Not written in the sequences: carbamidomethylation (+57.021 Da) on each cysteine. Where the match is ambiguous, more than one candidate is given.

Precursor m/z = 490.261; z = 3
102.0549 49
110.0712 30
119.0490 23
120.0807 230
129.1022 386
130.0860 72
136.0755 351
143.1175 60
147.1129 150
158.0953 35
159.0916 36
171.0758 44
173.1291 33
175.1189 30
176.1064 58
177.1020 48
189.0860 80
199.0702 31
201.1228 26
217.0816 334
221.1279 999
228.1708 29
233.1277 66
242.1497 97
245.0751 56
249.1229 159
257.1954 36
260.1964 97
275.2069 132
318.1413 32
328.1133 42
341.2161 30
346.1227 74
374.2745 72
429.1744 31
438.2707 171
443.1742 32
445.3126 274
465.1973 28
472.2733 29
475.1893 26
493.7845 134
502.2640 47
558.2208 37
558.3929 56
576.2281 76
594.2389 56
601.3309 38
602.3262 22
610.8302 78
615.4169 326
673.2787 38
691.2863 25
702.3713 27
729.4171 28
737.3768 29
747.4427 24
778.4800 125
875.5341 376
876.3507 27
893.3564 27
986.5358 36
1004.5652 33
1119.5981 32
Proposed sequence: TFTDEPYGIAVKK
Assignment confidence: secure, 99%
Matched intensity: 86%; Organism: Bacillus atrophaeus
Interpreted peaks: 102.0549: imm(E); 120.0807: imm(F); 129.1022: y1-H2O; 130.0860: y1-NH3; 136.0755: imm(Y); 147.1129: y1; 189.0860: int(TD-CO); 199.0702: int(TD-H2O); 217.0816: int(TD); 221.1279: a2; 228.1708: int(VK); 242.1497: int(GIA); 245.0751: int(DE); 249.1229: b2; 257.1954: y2-H2O; 275.2069: y2; 318.1413: int(PYG); 328.1133: int(TDE-H2O); 341.2161: int(GIAV); 346.1227: int(TDE); 374.2745: y3; 438.2707: y8²⁺; 443.1742: int(TDEP); 445.3126: y4; 465.1973: b4; 493.7845: y9-H2O²⁺; 502.2640: int(PYGIA); 558.3929: y5; 576.2281: b5-H2O; 594.2389: b5; 601.3309: int(PYGIAV); 610.8302: y11²⁺; 615.4169: y6; 673.2787: b6-H2O; 691.2863: b6; 778.4800: y7; 875.5341: y8; 893.3564: b8-H2O; 1004.5652: y9; 1119.5981: y10

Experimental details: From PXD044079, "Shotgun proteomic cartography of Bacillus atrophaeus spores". The biological source of the sample is Bacillus atrophaeus ATCC 9372. Conditions of this sample: strain: ATCC 9372; material: spores; extract: SDS-PAGE single band, trypsin digest. Digestion enzyme: trypsin. Recorded on Q Exactive HF.